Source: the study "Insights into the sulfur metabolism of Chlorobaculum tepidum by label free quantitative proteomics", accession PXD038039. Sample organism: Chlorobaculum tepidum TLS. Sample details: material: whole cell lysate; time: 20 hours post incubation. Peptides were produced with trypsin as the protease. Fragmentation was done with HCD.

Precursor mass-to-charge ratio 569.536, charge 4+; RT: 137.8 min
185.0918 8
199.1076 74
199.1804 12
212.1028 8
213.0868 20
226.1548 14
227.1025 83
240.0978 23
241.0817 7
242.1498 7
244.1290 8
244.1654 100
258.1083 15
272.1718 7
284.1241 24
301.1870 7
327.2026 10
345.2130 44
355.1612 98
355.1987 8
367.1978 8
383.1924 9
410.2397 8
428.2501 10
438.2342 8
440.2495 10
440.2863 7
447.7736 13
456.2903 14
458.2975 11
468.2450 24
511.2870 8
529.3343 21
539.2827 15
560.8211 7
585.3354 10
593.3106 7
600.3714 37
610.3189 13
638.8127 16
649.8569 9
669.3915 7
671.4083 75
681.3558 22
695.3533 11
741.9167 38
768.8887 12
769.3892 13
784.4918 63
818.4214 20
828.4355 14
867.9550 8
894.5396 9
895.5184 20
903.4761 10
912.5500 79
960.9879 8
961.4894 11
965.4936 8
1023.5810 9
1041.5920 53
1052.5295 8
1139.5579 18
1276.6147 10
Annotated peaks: b(2)-H2O = 240.0978; b(2)-NH3 = 241.0817; b(2) = 258.1083; y(2) = 272.1718; internal PDA = 284.1241; b(3) = 355.1612; internal PDAV = 383.1924; y(4) = 456.2903; y(5) = 585.3354; y(11)++ = 638.8127; y(12)++ = 695.3533; y(13)++ = 768.8887; y(13)++ M+1 = 769.3892; y(14)++ = 818.4214; y(7) = 828.4355; y(15)++ = 867.9550; y(16)++ = 903.4761; y(17)++ = 960.9879; y(17)++ M+1 = 961.4894; y(8) = 965.4936; y(9) = 1052.5295; y(10) = 1139.5579; y(11) = 1276.6147
Peptide call: EQPDAVVFLHSSHGWELAPR, secure
Elemental formula: C103H151N29O30
Calculated monoisotopic mass: 2274.1182 Da
Explained intensity: 27%